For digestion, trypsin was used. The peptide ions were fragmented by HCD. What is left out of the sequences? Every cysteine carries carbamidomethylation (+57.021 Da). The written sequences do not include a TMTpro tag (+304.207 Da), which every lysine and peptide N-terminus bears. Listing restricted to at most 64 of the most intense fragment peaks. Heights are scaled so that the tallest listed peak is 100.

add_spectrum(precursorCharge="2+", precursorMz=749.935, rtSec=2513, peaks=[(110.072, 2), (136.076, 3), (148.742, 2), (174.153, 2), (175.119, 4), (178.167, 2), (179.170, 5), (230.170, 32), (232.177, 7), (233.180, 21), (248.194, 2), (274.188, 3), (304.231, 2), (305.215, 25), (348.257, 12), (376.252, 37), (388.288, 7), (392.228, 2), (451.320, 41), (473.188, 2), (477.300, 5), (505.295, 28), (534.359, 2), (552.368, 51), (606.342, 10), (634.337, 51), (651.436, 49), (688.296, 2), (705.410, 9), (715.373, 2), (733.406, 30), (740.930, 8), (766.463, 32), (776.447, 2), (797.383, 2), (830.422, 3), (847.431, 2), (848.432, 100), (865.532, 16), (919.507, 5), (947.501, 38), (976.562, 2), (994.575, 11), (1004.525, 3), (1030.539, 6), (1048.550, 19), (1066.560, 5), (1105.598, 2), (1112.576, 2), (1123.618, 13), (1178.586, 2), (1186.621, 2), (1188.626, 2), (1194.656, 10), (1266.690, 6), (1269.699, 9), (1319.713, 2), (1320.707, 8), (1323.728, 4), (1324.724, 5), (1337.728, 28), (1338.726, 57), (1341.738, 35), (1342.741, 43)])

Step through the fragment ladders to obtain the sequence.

The precursor ion at m/z 749.935 carries charge 2+, so its neutral mass is 1497.855 Da.

Start at 19.018 (water plus a proton) and follow the y series from the C-terminus:
y1 451.320: +432.302 = K(+304.21)
y2 552.368: +101.048 = T
y3 651.436: +99.068 = V
y4 766.463: +115.027 = D
y5 865.532: +99.069 = V
y6 994.575: +129.043 = E
y7 1123.618: +129.043 = E
Taking the last y ion from MH+ leaves 375.24 = A with the terminal +304.21

b ladder, read from the N-terminal end, beginning with a proton (1.007):
b1 376.252: +375.245 = A with the terminal +304.21
b2 505.295: +129.043 = E
b3 634.337: +129.042 = E
b4 733.406: +99.069 = V
b5 848.432: +115.026 = D
b6 947.501: +99.069 = V
b7 1048.550: +101.049 = T
From the final b ion to the full peptide (MH+, water subtracted): 432.30 = K(+304.21)

Matched peptide: AEEVDVTK. Calculated mass: 1497.854 Da.

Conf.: near certain, 99%
Fragment annotation: b5 = 848.43, y2 = 552.37, b3 = 634.34, y3 = 651.44, y1 = 451.32, b6 = 947.50, b1 = 376.25, y4 = 766.46, b4 = 733.41, b2 = 505.30, tag ion = 305.22, b7 = 1048.55, y5 = 865.53, y7 = 1123.62, a1 = 348.26, y6 = 994.58, a3 = 606.34, a4 = 705.41, precursor-H2O++ = 740.93, b7-H2O = 1030.54, a6 = 919.51, a2 = 477.30, b5-H2O = 830.42, y6-H2O = 976.56, y7-H2O = 1105.60, y2-H2O = 534.36, int. EEVD = 473.19